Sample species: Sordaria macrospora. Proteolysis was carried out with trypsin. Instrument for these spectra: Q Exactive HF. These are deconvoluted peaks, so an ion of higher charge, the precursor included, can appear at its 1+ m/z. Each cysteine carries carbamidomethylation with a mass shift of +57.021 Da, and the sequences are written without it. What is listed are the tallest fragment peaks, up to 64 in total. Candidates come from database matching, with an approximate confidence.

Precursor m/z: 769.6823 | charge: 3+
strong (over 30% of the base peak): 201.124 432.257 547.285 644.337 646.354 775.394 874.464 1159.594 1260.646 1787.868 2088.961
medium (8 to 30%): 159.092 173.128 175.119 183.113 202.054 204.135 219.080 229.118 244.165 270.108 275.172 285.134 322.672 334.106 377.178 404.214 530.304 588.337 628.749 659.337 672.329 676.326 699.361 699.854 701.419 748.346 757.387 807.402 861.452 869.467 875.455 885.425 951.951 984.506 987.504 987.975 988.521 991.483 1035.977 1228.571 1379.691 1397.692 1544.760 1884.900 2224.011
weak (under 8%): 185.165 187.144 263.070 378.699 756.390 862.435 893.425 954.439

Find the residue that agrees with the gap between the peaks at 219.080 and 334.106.
The match is aspartate (D): gap 115.026, residue mass 115.027.

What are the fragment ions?
175.119 y1 +R | 432.257 y4 +SLG | 547.285 y5 +D | 646.354 y6 +V | 775.394 y7 +E | 874.464 y8 +V | 1159.594 y11 +GDI | 1260.646 y12 +T | 1397.692 y13 +H | 699.361 y13(2+) | 1544.760 y14 +F | 1787.868 y16 +GW | 951.951 y17(2+) +D | 2088.961 y19 +DA | 219.080 b2 +AM(ox) | 334.106 b3 +D | 757.387 y7-H2O | 1379.691 y13-H2O | 885.425 y16-H2O(2+) | 1884.900 y17-H2O | 1035.977 y19-H2O(2+) | 270.108 b3-CH4SO | 748.346 precursor-CH4SO(3+) | 173.128 int. SL-CO | 183.113 int. SL-H2O | 201.124 int. SL | 229.118 int. DI | 263.070 int. M(ox)D | 285.134 int. FH | 159.092 Imm-W

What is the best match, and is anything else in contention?
#1 AM(ox)DADGWFHTGDIVEVDSLGR [99%]

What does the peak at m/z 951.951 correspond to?
mz=951.951; ion=y17(2+); description=the last 17 residues (DGWFHTGDIVEVDSLGR), charge 2+

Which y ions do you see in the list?
y1, y4, y5, y6, y7, y8, y11, y12, y13, y14, y16, y17 and y19.

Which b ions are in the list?
b2 and b3.

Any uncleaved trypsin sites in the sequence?
There are none.